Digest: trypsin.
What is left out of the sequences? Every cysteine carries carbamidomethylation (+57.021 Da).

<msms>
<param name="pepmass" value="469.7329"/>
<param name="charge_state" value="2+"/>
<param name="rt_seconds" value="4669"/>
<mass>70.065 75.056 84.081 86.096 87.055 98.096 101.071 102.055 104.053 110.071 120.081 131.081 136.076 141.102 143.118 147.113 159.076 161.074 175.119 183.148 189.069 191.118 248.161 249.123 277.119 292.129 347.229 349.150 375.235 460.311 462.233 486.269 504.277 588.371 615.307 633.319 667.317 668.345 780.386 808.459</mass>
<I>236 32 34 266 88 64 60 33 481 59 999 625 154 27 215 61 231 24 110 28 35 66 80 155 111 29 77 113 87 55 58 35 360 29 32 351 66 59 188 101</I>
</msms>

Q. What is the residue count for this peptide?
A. It contains 8 residues.

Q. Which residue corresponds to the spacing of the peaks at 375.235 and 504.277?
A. A residue mass of 129.043, that of glutamate (E), matches the observed gap of 129.042.

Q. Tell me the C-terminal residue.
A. Arginine [R].

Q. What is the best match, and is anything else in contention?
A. SAFEESLR
Confidence: firm

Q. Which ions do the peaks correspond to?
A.
| m/z | ion |
|---|---|
| 175.119 | y1 |
| 375.235 | y3 |
| 504.277 | y4 |
| 633.319 | y5 |
| 780.386 | y6 |
| 159.076 | b2 |
| 486.269 | y4-18 |
| 615.307 | y5-18 |
| 131.081 | a2 |
| 249.123 | FE-28 internal |
| 277.119 | FE internal |
| 86.096 | imm(L/I) |
| 102.055 | imm(E) |
| 120.081 | imm(F) |

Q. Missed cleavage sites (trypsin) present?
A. No.

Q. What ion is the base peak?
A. m/z 120.081 is imm(F): the immonium ion of phenylalanine.

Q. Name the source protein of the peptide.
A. Succinyldiaminopimelate transaminase (HG562_03775, A0AAE7PJJ4, Helicobacter pylori), residues 57 to 64; it is shared, with other genes numbering 15.

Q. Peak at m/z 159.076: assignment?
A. For m/z 159.076, the assignment is b2: the first 2 residues (SA), charge 1+.